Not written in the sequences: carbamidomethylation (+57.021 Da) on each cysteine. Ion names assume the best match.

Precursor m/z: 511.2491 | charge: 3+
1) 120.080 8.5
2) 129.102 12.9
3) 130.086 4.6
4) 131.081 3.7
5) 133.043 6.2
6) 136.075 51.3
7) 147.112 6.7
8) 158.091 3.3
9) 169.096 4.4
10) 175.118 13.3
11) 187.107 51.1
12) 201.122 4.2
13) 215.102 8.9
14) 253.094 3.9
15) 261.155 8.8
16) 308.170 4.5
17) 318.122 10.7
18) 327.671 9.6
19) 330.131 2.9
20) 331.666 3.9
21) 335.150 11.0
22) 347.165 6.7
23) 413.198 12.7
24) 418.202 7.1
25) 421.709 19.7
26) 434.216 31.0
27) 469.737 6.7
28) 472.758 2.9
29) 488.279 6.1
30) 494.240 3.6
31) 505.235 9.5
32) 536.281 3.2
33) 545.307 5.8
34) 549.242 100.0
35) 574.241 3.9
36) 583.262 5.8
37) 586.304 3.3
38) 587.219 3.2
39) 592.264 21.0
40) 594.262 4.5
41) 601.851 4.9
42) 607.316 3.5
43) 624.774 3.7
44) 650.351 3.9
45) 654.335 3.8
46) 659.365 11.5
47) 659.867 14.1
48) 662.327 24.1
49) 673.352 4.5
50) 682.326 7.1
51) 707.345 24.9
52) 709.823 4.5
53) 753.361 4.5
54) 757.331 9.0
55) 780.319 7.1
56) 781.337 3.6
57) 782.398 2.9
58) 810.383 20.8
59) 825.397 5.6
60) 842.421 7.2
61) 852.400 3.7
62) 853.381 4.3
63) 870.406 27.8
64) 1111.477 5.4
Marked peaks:
mz,ion
175.118,y_1 +R
335.150,y_2 +C
434.216,y_3 +V
549.242,y_4 +D
662.327,y_5 +L
331.666,y_5^2
825.397,y_6 +Y
413.198,y_6^2
1111.477,y_9 +DGN
624.774,y_10^2 +H
709.823,y_12^2 +GL
536.281,b_5
707.345,b_7 +GN
870.406,b_8 +Y
158.091,y_1-NH3
318.122,y_2-NH3
852.400,b_8-H2O
853.381,b_8-NH3
187.107,int DV-CO
215.102,int DV
253.094,int HD
308.170,int GLH
133.043,Imm-C(cam)
136.075,Imm-Y
Possible sequences:
#1 IGLHDGNYLDVCR (99%)
Precursor error: +0.4 ppm
Intensity explained: 60%
Bonds covered: 10 of 12
Order taken from the database: G2-L3, G6-N7

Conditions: This sample is of Caenorhabditis elegans origin. Sample details: material: embryos; treatment: heat stress (26 °C); extract: GFP-Trap immunoprecipitation. Digestion of the proteins employed trypsin. These are HCD spectra acquired on Orbitrap Exploris 480.